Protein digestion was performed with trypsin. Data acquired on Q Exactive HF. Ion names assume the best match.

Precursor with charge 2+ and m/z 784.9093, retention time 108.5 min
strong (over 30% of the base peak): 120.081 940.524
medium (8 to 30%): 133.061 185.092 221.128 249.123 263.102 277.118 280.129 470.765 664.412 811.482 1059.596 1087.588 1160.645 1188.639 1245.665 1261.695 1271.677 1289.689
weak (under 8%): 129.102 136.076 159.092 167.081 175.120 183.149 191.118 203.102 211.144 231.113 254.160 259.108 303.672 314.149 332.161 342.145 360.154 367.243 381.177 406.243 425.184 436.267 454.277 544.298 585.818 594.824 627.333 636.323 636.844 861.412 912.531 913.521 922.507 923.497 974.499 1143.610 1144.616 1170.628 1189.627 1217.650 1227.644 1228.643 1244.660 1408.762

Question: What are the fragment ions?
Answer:
ion	m/z
y1	133.06
y2	280.13
y3	381.18
b2	254.16
b3	367.24
b4	454.28
b6	664.41
b7	811.48
b7++	406.24
b8	940.52
b8++	470.77
b9	1087.59
b9++	544.30
b10	1188.64
b10++	594.82
b11	1289.69
y2-NH3	263.10
b4-H2O	436.27
b8-H2O	922.51
b8-NH3	923.50
b10-H2O	1170.63
b10-H2O++	585.82
b11-H2O	1271.68
a8	912.53
a9	1059.60
a10	1160.65
a11	1261.70
internal SP-H2O	167.08
internal PL-CO	183.15
internal SP	185.09
internal TT	203.10
internal PL	211.14
internal FT-CO	221.13
internal FT-H2O	231.11
internal FT	249.12
internal FE-H2O	259.11
internal FE	277.12
imm F	120.08

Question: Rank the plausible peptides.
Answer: RPLSPLFEFTTFN (0.99)

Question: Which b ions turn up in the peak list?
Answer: b2, b3, b4, b6, b7, b8, b9, b10 and b11.

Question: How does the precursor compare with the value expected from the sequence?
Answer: From the calculated m/z, 784.9090, an error of +0.4 ppm follows.